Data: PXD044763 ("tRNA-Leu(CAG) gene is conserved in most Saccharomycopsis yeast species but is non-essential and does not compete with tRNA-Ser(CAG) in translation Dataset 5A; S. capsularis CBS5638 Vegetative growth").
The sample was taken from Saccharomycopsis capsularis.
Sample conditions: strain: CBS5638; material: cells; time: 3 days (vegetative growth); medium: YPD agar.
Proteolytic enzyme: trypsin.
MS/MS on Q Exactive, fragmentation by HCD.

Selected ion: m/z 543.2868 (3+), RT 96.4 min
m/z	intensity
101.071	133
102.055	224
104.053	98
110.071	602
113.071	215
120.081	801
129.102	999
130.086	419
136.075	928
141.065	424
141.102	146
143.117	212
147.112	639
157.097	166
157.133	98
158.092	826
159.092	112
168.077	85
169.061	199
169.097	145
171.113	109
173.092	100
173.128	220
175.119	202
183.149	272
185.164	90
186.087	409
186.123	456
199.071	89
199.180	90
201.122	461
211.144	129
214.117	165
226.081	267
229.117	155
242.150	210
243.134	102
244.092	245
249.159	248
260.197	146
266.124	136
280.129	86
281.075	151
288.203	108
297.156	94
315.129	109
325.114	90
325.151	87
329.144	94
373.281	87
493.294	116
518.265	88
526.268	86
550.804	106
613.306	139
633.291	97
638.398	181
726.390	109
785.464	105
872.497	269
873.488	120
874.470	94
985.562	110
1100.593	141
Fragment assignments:
147.112 → y1
260.197 → y2
373.281 → y3
638.398 → y5
785.464 → y6
872.497 → y7
493.294 → y8++
550.804 → y9++
186.087 → b2
315.129 → b3
129.102 → y1-H2O
130.086 → y1-NH3
168.077 → b2-H2O
169.061 → b2-NH3
158.092 → a2
329.144 → int(NVD)
101.071 → imm(Q)
102.055 → imm(E)
110.071 → imm(H)
120.081 → imm(F)
Candidate: NAENVDLSFHQLLK
Estimated confidence: 0.99
Modifications: none; Mass error: +1.2 ppm; Intensity explained: 45%; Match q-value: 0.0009; Measured neutral mass: 1626.839 Da; Peptide ends: one end was not made by the enzyme